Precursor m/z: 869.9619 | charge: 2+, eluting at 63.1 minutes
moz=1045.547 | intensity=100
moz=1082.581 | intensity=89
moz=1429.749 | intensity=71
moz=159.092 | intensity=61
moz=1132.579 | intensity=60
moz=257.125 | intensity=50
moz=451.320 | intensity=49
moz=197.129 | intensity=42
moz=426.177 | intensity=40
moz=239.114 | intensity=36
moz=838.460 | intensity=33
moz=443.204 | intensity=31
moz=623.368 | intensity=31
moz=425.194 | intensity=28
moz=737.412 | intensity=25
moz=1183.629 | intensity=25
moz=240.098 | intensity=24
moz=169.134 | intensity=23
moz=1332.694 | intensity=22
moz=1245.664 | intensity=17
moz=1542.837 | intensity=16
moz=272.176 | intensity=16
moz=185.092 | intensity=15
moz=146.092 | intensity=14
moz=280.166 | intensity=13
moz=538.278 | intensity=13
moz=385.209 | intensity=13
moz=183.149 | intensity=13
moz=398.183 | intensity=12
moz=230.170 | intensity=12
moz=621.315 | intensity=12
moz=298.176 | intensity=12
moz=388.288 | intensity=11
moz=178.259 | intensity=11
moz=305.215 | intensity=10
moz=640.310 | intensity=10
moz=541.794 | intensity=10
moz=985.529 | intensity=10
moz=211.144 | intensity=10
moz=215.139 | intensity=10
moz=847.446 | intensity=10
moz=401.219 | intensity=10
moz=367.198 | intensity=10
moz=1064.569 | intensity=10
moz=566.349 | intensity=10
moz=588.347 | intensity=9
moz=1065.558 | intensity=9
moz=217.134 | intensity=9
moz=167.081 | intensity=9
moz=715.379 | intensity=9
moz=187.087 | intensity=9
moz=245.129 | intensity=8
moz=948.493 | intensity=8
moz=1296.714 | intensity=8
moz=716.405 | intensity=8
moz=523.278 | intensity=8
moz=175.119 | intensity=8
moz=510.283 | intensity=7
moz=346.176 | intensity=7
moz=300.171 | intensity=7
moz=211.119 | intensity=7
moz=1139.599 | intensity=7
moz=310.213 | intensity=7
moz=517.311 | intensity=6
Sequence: QQWITPFTNGDK(tmtpro) (confidence 0.99)
PTMs: a TMTpro tag on K12
Chemical formula: C73[13C]7H120N18[15N]2O23
Monoisotopic mass: 1737.9011 Da
Cleavages seen: 10 of 11
From protein: Short-chain specific acyl-CoA dehydrogenase, mitochondrial (Acads, Q07417)
Measured neutral mass: 1737.909 Da
Stretches of unproven order: none
Ion assignments: W immonium = 159.09; int(IT-H2O) = 197.13; int(IT) = 215.14; int(PF-CO) = 217.13; b2-H2O = 239.11; b2-NH3 = 240.10; int(PF) = 245.13; b2 = 257.13; int(WI-CO) = 272.18; int(WI) = 300.17; intact tag = 305.22; int(TPF) = 346.18; int(WIT) = 401.22; b3-H2O = 425.19; b3-NH3 = 426.18; b3 = 443.20; y1 = 451.32; b4-H2O = 538.28; y7²⁺ = 541.79; y2 = 566.35; y3 = 623.37; b5-NH3 = 640.31; y4 = 737.41; y5 = 838.46; y6 = 985.53; y7-H2O = 1064.57; y7-NH3 = 1065.56; y7 = 1082.58; y8 = 1183.63; y9 = 1296.71

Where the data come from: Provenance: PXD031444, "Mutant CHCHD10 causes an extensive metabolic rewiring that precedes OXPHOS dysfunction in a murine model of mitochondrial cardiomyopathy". organism=Mus musculus. Conditions of this sample: material: heart. Digestion was done with trypsin. Acquired on Orbitrap Fusion Lumos with HCD.